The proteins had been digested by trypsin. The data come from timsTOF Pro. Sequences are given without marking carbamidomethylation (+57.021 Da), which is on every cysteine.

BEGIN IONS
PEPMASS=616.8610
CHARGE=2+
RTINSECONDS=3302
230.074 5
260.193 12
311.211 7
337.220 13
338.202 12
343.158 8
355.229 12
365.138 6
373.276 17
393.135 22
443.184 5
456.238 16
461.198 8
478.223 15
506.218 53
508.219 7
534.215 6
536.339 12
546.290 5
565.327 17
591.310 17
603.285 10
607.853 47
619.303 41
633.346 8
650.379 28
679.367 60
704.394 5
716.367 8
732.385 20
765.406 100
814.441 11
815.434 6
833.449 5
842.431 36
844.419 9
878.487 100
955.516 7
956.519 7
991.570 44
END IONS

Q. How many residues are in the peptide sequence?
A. The peptide is 10 residues long.

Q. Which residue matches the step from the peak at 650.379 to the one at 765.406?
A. Measured gap 115.027 versus residue mass 115.027: a match to aspartate (D).

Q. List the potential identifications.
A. {"QLILDNYILK": 0.99}

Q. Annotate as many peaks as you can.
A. 260.193 y2 | 373.276 y3 | 536.339 y4 | 650.379 y5 | 765.406 y6 | 878.487 y7 | 991.570 y8 | 355.229 b3 | 633.346 y5-NH3 | 337.220 b3-H2O | 338.202 b3-NH3 | 565.327 b5-H2O | 679.367 b6-H2O | 842.431 b7-H2O | 955.516 b8-H2O | 607.853 p-H2O++ | 230.074 int. DN | 343.158 int. LDN | 393.135 int. DNY | 456.238 int. ILDN | 506.218 int. LDNY | 956.519 b8-H2O 13C

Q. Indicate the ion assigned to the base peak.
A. What appears at m/z 765.406 is y6, namely the last 6 residues (DNYILK), charge 1+.

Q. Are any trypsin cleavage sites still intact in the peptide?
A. It has none.